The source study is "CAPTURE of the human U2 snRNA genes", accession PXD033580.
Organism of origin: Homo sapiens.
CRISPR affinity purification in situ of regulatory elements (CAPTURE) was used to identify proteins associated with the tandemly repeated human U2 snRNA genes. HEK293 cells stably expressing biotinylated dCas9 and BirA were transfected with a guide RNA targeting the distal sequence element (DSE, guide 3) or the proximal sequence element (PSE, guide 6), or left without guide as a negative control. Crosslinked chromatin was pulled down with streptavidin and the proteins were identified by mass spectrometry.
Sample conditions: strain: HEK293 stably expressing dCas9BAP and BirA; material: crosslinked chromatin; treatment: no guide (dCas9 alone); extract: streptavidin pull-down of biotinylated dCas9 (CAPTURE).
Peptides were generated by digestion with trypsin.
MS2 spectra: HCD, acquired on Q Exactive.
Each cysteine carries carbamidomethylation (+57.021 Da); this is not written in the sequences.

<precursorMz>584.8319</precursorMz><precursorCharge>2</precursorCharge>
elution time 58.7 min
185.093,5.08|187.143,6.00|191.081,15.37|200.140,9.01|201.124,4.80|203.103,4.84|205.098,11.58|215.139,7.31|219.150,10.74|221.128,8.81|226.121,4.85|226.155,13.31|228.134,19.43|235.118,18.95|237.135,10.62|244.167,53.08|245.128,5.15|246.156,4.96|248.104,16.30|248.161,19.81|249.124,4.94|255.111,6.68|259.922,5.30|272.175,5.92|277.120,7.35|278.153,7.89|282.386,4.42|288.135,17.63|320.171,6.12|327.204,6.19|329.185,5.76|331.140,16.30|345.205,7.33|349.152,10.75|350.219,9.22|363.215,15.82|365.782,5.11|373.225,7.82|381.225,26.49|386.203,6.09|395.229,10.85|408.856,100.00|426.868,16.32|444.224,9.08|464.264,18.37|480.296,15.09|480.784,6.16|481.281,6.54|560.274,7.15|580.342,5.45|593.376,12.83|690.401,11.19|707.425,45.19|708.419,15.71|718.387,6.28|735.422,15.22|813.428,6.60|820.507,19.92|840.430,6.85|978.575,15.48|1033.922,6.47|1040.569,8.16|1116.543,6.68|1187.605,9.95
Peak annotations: 191.081 [b1+], 226.155 [y2-H2O+], 244.167 [y2+], 248.104 [b2+], 327.204 [int. NIV], 329.185 [int. TIN], 331.140 [b3-H2O+], 349.152 [b3+], 350.219 [int. IVH], 363.215 [y3-H2O+], 381.225 [y3+], 386.203 [int. GTIN], 444.224 [b4-H2O+], 464.264 [int. NIVH], 480.296 [y4+], 480.784 [y9-H2O++], 481.281 [y9-NH3++], 593.376 [y5+], 690.401 [y6-NH3+], 707.425 [y6+], 820.507 [y7+], 978.575 [y9+]
Suggested sequence: [Carbamyl]-FGTINIVHPK
Confidence: 90%
Calculated mass: 1167.6400 Da; Precursor mass error: +7.9 ppm; Explained intensity: 44%; Bonds covered: 8 of 9; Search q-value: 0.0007; Protein match: Phosphoserine aminotransferase (PSAT1, Q9Y617); Measured neutral mass: 1167.649 Da